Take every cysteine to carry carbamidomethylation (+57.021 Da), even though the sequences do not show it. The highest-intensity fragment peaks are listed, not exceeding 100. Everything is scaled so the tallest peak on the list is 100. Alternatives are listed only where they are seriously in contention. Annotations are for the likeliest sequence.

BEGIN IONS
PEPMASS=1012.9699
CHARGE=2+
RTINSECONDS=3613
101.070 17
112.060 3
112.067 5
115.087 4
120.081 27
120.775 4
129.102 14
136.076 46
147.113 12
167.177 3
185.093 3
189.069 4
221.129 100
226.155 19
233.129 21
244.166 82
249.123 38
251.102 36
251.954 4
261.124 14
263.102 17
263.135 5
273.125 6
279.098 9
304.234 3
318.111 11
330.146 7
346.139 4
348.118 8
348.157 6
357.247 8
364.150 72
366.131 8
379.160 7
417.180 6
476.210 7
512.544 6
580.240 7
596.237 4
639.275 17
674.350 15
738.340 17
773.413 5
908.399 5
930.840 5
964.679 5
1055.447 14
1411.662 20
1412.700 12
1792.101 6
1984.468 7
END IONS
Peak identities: 147.113 is y1 +K | 244.166 is y2 +P | 357.247 is y3 +I | 674.350 is y6 +GME | 249.123 is b2 +TF | 364.150 is b3 +D | 129.102 is y1-H2O | 226.155 is y2-H2O | 346.139 is b3-H2O | 596.237 is b5-H2O | 221.129 is a2 | 185.093 is internal-SP | 189.069 is internal-GM | 233.129 is internal-PY-CO | 251.102 is internal-YS | 261.124 is internal-PY | 263.102 is internal-FD | 279.098 is internal-DY | 318.111 is internal-GME | 330.146 is internal-YSP-H2O | 348.118 is internal-DYS-H2O | 348.157 is internal-YSP | 366.131 is internal-DYS | 379.160 is internal-YSQ | 417.180 is internal-VGME | 476.210 is internal-PYSQ | 639.275 is internal-PYSQY | 101.070 is Imm-Q | 120.081 is Imm-F | 136.076 is Imm-Y
Likeliest peptide: TFDYSPYSQYVGMEIPK (prob. 90%)
Formula: C94H133N19O29S; Calculated mass: 2023.9237 Da; Explained intensity: 81%; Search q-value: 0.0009; Protein match: Alpha-2-macroglobulin domain-containing protein (TPE_2584, S6A540)

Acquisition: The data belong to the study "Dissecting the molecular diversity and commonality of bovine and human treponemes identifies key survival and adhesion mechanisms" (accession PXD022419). The peptides come from proteins digested with trypsin. Acquired on Q Exactive.